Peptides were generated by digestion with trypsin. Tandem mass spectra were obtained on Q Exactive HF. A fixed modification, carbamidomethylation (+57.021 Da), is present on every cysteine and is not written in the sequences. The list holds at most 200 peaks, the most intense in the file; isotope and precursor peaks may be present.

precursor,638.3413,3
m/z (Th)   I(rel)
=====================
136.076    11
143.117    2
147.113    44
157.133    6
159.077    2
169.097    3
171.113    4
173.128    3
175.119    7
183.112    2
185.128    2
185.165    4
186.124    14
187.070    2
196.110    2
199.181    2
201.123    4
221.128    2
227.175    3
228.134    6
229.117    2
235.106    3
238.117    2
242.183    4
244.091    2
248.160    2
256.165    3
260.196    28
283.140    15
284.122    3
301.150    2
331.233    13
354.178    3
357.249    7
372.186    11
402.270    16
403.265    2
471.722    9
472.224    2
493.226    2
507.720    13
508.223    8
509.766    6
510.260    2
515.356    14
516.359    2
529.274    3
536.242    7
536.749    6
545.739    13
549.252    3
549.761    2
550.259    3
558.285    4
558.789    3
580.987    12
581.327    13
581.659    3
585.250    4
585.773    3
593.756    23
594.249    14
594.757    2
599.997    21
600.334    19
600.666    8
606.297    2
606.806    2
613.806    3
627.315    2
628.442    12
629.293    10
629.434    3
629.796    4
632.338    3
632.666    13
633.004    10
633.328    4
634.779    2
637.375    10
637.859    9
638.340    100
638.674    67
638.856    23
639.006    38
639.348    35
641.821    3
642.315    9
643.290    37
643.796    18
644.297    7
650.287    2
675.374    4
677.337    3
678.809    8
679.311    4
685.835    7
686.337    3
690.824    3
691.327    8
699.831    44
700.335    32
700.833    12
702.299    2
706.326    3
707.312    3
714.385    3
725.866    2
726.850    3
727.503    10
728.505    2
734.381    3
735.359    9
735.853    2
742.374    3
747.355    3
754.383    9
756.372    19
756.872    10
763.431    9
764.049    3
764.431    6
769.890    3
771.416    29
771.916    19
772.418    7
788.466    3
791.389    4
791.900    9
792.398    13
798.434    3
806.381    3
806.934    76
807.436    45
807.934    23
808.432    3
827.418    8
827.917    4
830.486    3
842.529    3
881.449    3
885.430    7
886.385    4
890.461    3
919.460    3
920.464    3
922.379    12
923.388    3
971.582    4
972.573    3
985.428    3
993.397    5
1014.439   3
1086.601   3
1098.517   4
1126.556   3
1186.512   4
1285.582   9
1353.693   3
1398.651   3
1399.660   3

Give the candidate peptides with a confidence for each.
1. DGKANNRADEDVIIAALK (confidence 99%)

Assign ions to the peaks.
y1+ (147.113); int. IA-CO (157.133); int. AD-CO (159.077); int. IA (185.128); int. GK (186.124); int. AD (187.070); int. II-CO (199.181); int. II (227.175); b5-NH3++ (235.106); y2-H2O+ (242.183); int. IAA (256.165); y2+ (260.196); b3-H2O+ (283.140); b3-NH3+ (284.122); b3+ (301.150); y3+ (331.233); b4-H2O+ (354.178); b4+ (372.186); y4+ (402.270); b9++ (471.722); b9++ iso1 (472.224); y5+ (515.356); y5+ iso1 (516.359); b10++ (536.242); b10++ iso1 (536.749); y16+++ (580.987); b11++ (593.756); y17+++ (599.997); y17+++ iso1 (600.334); y17+++ iso2 (600.666); y6+ (628.442); p-H2O+++ (632.338); p-NH3+++ (632.666); p-NH3+++ iso1 (633.004); b12-NH3++ (634.779); p+++ (638.340); p+++ iso1 (638.674); p+++ iso2 (639.006); b12++ (643.290); b12++ iso1 (643.796); b12++ iso2 (644.297); b13-H2O++ (690.824); b13++ (699.831); b13++ iso1 (700.335); b13++ iso2 (700.833); y7+ (727.503); y7+ iso1 (728.505); b7+ (756.372); y14++ (771.416); y14++ iso1 (771.916); y14++ iso2 (772.418); b15++ (791.900); b15++ iso1 (792.398); y15++ (806.934); y15++ iso1 (807.436); y15++ iso2 (807.934); y15++ iso3 (808.432); b8+ (827.418); y8+ (842.529); y9+ (971.582); y10+ (1086.601); b11+ (1186.512); b12+ (1285.582); b13+ (1398.651); b13+ iso1 (1399.660)